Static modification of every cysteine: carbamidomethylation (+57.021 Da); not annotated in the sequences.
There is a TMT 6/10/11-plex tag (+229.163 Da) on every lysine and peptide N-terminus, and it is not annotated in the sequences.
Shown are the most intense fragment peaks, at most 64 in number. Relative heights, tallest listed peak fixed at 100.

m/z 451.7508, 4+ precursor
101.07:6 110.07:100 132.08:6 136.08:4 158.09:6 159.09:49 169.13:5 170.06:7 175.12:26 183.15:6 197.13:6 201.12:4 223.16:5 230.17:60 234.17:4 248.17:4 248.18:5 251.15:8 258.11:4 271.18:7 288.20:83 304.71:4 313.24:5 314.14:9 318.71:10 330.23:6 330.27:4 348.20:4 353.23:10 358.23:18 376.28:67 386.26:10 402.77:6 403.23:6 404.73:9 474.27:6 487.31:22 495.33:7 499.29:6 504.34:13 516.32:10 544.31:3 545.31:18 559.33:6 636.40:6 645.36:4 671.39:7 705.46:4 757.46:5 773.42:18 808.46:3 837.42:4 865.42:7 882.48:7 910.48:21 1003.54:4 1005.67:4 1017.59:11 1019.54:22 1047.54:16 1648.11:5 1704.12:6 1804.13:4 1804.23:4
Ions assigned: Q immonium 101.07 | H immonium 110.07 | y1-NH3 158.09 | W immonium 159.09 | y1 175.12 | internal HL-CO 223.16 | cleaved tag 230.17 | internal HL 251.15 | internal AAD 258.11 | y2-NH3 271.18 | y2 288.20 | a1 330.23 | b1 358.23 | y3 403.23 | y4 474.27 | a2 516.32 | b2 544.31 | y5 545.31 | b3 645.36 | y7 757.46 | b4 773.42 | a5 882.48 | b5 910.48 | a6 1019.54 | b6 1047.54
Suggested sequence: QWTQHHLVAADIR (0.99)
Chemical formula: C78[13C]4H127N24[15N]O21; Calculated mass: 1802.9743 Da; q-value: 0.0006; Species: Homo sapiens

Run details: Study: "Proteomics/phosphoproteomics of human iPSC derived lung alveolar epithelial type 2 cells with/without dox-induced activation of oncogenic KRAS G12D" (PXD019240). Species sampled: Homo sapiens. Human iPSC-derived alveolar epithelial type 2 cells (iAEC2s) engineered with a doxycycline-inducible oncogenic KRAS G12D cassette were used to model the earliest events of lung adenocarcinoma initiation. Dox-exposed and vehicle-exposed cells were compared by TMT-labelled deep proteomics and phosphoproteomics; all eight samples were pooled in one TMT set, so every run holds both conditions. Experimental condition: strain: iPSC line with NKX2-1 GFP and SFTPC tdTomato reporters; material: iPSC-derived alveolar epithelial type 2 cells; genotype: doxycycline-inducible KRAS G12D in AAVS1; extract: whole proteome; tmt mix: doxycycline vs vehicle. enzyme=trypsin. Acquired on Q Exactive HF-X. The peak lists were processed by MaxQuant, which moves fragments of known charge to their 1+ m/z.